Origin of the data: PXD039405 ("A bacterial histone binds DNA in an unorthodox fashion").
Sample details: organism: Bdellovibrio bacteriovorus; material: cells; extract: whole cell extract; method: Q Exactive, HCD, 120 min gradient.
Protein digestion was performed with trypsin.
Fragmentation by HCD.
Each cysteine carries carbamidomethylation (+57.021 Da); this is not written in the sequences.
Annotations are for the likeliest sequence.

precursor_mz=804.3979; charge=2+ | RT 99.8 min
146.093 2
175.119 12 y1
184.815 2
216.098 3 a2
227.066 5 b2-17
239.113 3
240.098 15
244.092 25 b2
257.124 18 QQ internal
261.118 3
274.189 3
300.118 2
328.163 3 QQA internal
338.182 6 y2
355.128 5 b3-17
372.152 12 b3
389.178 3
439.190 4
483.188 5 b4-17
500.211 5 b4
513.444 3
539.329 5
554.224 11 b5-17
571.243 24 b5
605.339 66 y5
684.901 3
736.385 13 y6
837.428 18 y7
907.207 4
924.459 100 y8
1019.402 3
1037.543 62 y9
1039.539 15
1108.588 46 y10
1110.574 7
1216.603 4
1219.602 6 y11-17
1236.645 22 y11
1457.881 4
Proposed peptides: {"DQQQAISTMPGIYR": 0.99}
PTMs: none
Elemental formula: C68H110N20O23S
Calculated monoisotopic mass: 1606.7773 Da
Explained intensity: 84%
Bond coverage: 10 of 13
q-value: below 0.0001
Protein: Delta-aminolevulinic acid dehydratase (hemB, Q6MHU2)
Position in protein: 53-66
Protein's organism: Bdellovibrio bacteriovorus
Order not shown by the fragments: D1-Q2, P10-I12